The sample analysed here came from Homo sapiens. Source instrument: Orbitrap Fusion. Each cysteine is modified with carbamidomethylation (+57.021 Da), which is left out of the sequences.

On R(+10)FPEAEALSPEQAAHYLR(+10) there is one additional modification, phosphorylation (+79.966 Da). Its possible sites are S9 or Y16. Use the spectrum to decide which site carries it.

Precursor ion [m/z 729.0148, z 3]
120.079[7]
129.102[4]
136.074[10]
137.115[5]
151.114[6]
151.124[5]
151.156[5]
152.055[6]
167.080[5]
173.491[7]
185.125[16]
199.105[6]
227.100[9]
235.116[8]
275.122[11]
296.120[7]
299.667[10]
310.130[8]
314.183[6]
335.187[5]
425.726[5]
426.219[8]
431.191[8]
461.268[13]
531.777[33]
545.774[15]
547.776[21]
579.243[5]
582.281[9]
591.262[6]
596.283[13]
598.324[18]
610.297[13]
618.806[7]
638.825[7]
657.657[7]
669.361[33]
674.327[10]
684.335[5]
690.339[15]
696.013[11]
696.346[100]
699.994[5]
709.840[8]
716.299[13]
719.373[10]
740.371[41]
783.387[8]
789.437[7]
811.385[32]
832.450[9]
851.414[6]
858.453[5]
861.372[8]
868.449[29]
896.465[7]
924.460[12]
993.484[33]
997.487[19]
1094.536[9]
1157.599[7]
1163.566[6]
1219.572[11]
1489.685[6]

The peptide is R(+10)FPEAEALS(ph)PEQAAHYLR(+10), with the modification on S9. S9 accounts for y9(2+) at 547.776, y5 at 669.361 and y7 at 868.449, which Y16 cannot do.

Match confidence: firm, 99%
Annotation:
185.13	y1
461.27	y3
598.32	y4
299.67	y4(2+)
669.36	y5
335.19	y5(2+)
868.45	y7
997.49	y8
1094.54	y9
547.78	y9(2+)
314.18	b2
740.37	b6
811.39	b7
924.46	b8
851.41	y7-NH3
426.22	y7-NH3(2+)
1163.57	y10-H3PO4
582.28	y10-H3PO4(2+)
638.83	y11-H3PO4(2+)
993.48	b9-H3PO4
545.77	b10-H3PO4(2+)
1219.57	b11-H3PO4
610.30	b11-H3PO4(2+)
674.33	b12-H3PO4(2+)
709.84	b13-H3PO4(2+)
1489.69	b14-H3PO4
783.39	a7
896.47	a8
696.35	p-H3PO4(3+)
199.11	int. PE-CO
227.10	int. PE
120.08	F immonium
136.07	Y immonium